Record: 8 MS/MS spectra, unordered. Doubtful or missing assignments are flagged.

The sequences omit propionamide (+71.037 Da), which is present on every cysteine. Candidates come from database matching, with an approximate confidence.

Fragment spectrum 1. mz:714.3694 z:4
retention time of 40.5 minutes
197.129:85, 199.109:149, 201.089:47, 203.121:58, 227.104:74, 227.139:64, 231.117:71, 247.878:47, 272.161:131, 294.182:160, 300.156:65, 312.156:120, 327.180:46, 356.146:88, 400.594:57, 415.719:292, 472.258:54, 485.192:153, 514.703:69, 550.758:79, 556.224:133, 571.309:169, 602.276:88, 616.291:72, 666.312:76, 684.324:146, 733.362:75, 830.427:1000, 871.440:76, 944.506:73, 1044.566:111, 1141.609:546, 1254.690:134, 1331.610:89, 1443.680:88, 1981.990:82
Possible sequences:
1) VATPVDWKDGDSVMVLPTIPEEEAKK: probable
Elemental formula: C127H204N30O42S; Precursor error: +0.5 ppm; Cleavages seen: 6 of 25; Source protein: Peroxiredoxin-6 (PRDX6, P30041); Observed mass: 2853.448 Da
Identified fragments: y7 = 830.427, y7++ = 415.719, y8++ = 472.258, y9 = 1044.566, y10 = 1141.609, y10++ = 571.309, y11 = 1254.690, b3 = 272.161, int. PV = 197.129, int. TP = 199.109, int. EA = 201.089, int. VM-CO = 203.121, int. PE = 227.104, int. VM = 231.117, int. PVD = 312.156, int. PEE = 356.146, int. PEEE = 485.192, int. PEEEA = 556.224, int. PEEEAK = 684.324

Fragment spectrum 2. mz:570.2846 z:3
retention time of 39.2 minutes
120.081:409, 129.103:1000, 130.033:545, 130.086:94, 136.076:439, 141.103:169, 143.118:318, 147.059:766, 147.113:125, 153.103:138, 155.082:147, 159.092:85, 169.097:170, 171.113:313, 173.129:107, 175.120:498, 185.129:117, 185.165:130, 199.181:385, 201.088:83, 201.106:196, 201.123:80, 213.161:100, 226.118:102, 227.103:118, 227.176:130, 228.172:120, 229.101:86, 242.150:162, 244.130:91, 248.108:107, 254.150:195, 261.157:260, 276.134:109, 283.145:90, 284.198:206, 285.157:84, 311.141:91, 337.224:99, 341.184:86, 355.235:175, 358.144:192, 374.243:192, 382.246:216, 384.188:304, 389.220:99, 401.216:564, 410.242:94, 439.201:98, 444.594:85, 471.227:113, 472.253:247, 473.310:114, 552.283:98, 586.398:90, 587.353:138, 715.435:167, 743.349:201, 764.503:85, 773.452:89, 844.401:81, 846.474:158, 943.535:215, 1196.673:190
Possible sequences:
1) LLQFYAETCPAPER: confident
Elemental formula: C77H117N19O23S; Precursor error: +1.7 ppm; Cleavages seen: 8 of 13; Source protein: Unconventional myosin-Ic (MYO1C, O00159); Observed mass: 1707.832 Da
Identified fragments: y1 = 175.120, y3 = 401.216, y4 = 472.253, y5++ = 285.157, y6 = 743.349, y7 = 844.401, b2 = 227.176, b3 = 355.235, y3-NH3 = 384.188, y5-NH3 = 552.283, b3-H2O = 337.224, a2 = 199.181, int. LQF = 389.220, int. QFY = 439.201, F immonium = 120.081, Y immonium = 136.076

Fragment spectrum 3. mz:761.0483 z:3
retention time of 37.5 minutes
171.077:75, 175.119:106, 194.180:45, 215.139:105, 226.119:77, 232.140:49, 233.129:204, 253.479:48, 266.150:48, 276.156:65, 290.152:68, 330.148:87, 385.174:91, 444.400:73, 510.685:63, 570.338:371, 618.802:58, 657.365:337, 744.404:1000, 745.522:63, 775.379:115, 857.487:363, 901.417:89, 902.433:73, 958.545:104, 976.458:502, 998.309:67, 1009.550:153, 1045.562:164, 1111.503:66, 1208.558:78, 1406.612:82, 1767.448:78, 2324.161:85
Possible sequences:
1) ELNRFDGSGPYSTLSSPQLGR: confident
Elemental formula: C98H153N29O34; Precursor error: +4.2 ppm; Cleavages seen: 10 of 20; Source protein: Deoxyribonuclease-1-like 1 (DNASE1L1, P49184); Observed mass: 2280.123 Da
Identified fragments: y1 = 175.119, y2 = 232.140, y5 = 570.338, y6 = 657.365, y7 = 744.404, y8 = 857.487, y9 = 958.545, y10 = 1045.562, b6 = 775.379, b9 = 976.458, b8-H2O = 901.417, b13-H2O = 1406.612, a2 = 215.139, int. PQ = 226.119

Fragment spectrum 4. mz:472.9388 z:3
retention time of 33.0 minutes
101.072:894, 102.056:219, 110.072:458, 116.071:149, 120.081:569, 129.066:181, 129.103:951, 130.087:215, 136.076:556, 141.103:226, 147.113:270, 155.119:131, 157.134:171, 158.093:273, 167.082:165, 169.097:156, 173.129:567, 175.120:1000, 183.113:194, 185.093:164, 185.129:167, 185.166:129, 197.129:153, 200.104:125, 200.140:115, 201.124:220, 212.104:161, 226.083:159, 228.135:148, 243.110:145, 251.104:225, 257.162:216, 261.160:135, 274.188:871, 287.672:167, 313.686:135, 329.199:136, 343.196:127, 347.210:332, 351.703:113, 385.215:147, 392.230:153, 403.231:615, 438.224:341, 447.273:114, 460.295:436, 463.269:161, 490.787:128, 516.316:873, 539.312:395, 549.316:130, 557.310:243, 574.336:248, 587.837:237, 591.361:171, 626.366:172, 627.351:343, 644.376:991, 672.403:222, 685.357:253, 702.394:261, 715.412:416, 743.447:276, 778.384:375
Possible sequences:
1) KAFLNQAQIEVR: confident
Elemental formula: C63H105N19O18; Precursor error: +4.3 ppm; Cleavages seen: 10 of 11; Source protein: Dual specificity tyrosine-phosphorylation-regulated kinase 1A (DYRK1A, Q13627); Observed mass: 1415.795 Da
Identified fragments: y1 = 175.120, y2 = 274.188, y3 = 403.231, y4 = 516.316, y5 = 644.376, y6 = 715.412, b2 = 200.140, b3 = 347.210, b4 = 460.295, b5 = 574.336, b5++ = 287.672, b6 = 702.394, b6++ = 351.703, y1-NH3 = 158.093, y2-NH3 = 257.162, y5-H2O = 626.366, y5-NH3 = 627.351, y5-H2O++ = 313.686, b2-NH3 = 183.113, b3-H2O = 329.199, b5-NH3 = 557.310, int. QA = 200.104, int. LN = 228.135, int. NQ = 243.110, int. FL = 261.160, Q immonium = 101.072, E immonium = 102.056, F immonium = 120.081

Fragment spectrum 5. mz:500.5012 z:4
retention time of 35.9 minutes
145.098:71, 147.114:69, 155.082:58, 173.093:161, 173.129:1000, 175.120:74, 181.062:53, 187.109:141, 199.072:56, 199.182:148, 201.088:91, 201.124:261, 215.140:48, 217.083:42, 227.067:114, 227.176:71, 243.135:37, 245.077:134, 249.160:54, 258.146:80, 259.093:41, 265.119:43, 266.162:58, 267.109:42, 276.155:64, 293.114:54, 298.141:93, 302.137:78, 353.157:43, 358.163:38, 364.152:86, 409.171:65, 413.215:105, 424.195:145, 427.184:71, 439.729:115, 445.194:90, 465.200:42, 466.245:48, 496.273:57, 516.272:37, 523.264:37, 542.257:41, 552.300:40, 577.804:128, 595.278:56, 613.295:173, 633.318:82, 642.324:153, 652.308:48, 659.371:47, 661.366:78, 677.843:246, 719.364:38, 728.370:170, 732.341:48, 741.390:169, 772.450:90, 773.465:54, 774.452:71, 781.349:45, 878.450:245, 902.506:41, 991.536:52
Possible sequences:
1) SLEDVTAEYIHKAEHEK: confident
Elemental formula: C87H135N23O31; Precursor error: +3.1 ppm; Cleavages seen: 14 of 16; Source protein: Ankycorbin (RAI14, Q9P0K7); Observed mass: 1997.976 Da
Identified fragments: y1 = 147.114, y2 = 276.155, y3 = 413.215, y4 = 542.257, y5 = 613.295, y6 = 741.390, y7 = 878.450, y7++ = 439.729, y8 = 991.536, y8++ = 496.273, y9++ = 577.804, y10++ = 642.324, y11++ = 677.843, y12++ = 728.370, b2 = 201.124, b4 = 445.194, y2-H2O = 258.146, y10-H2O++ = 633.318, y12-H2O++ = 719.364, b4-H2O = 427.184, a2 = 173.129, int. TA-CO = 145.098, int. TA-H2O = 155.082, int. TA = 173.093, int. AE = 201.088, int. LE-CO = 215.140, int. ED-CO = 217.083, int. ED-H2O = 227.067, int. LE = 243.135, int. ED = 245.077, int. EY-CO = 265.119, int. HK = 266.162, int. EH = 267.109, int. EY = 293.114, int. TAE = 302.137, int. LED = 358.163, int. AEY = 364.152, int. TAEY = 465.200, int. HKAE = 466.245

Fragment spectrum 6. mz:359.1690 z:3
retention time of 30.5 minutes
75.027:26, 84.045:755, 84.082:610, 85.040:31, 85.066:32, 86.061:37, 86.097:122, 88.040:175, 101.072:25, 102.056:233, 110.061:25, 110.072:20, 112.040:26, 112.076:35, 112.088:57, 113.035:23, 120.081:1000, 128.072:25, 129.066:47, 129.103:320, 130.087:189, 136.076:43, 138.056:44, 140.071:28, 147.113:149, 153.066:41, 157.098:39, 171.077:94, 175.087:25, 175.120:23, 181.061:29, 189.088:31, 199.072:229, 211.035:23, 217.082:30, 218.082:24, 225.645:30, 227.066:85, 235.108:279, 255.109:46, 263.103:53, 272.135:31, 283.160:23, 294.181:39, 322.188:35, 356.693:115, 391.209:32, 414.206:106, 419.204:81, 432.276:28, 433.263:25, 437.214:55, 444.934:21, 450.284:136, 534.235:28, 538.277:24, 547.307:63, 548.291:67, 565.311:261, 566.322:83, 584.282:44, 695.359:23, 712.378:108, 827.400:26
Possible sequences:
1) M[Oxidation]TDFDRFK: confident
Elemental formula: C47H70N12O15S; Precursor error: +4.4 ppm; Cleavages seen: 6 of 7; Source protein: Large ribosomal subunit protein eL14 (RPL14, P50914); Observed mass: 1074.485 Da
Identified fragments: y1 = 147.113, y2 = 294.181, y3 = 450.284, y3++ = 225.645, y4 = 565.311, y4++ = 283.160, y5 = 712.378, y5++ = 356.693, y6 = 827.400, y6++ = 414.206, y1-H2O = 129.103, y1-NH3 = 130.087, y3-H2O = 432.276, y5-NH3 = 695.359, int. FDR = 419.204, int. DFDR = 534.235, K-NH3 immonium = 84.082, D immonium = 88.040, R-NH3 immonium = 112.088, F immonium = 120.081

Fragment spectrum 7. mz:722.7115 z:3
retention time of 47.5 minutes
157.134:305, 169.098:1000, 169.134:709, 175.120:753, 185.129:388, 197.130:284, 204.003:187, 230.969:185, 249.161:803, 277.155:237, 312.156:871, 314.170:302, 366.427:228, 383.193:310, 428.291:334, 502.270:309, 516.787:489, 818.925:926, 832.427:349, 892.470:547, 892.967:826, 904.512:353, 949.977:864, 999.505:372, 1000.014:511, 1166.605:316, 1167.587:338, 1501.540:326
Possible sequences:
1) APVDFGYVGIDSILEQMRR: probable
Elemental formula: C96H152N26O29S; Precursor error: +8.6 ppm; Cleavages seen: 6 of 18; Source protein: Septin-9 (SEPTIN9, Q9UHD8); Observed mass: 2165.113 Da
Identified fragments: y1 = 175.120, y8++ = 516.787, y14++ = 818.925, y15++ = 892.470, y16++ = 949.977, y17++ = 999.505, b2 = 169.098, b4 = 383.193, int. PVD = 312.156, y15++ M+1 = 892.967, y17++ M+1 = 1000.014

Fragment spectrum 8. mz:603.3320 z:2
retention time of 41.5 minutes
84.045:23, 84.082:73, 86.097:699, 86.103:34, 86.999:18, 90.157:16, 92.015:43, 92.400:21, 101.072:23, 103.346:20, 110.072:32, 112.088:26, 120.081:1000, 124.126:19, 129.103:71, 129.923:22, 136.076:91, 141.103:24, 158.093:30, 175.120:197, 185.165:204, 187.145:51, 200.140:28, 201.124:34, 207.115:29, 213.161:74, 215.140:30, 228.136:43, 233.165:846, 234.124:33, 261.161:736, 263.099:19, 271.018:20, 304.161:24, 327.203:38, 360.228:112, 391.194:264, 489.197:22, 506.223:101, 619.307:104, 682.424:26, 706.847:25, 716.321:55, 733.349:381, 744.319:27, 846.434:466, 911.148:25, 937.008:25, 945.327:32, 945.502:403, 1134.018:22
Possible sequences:
1) LLFVGGEVSER: unlikely
2) IVASSAM[Oxidation]GLVNK: unlikely
Another sequence also explains some of the peaks.
Observed mass: 1204.649 Da
Identified fragments under the best match: y1 = 175.120, y2 = 304.161, y3 = 391.194, y5 = 619.307, y7 = 733.349, y1-NH3 = 158.093, y7-NH3 = 716.321, int. LF-CO = 233.165, int. LF = 261.161, int. LFV = 360.228, E-H2O immonium = 84.045, L/I immonium = 86.097, R-NH3 immonium = 112.088, F immonium = 120.081

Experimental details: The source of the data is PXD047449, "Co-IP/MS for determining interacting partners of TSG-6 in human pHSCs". Taxonomy: Homo sapiens. Sample details: material: primary hepatic stellate cells; treatment: vehicle (PBS); time: 1 h; extract: anti-His tag co-immunoprecipitation. The peptides come from proteins digested with trypsin. These are HCD spectra acquired on Orbitrap Fusion.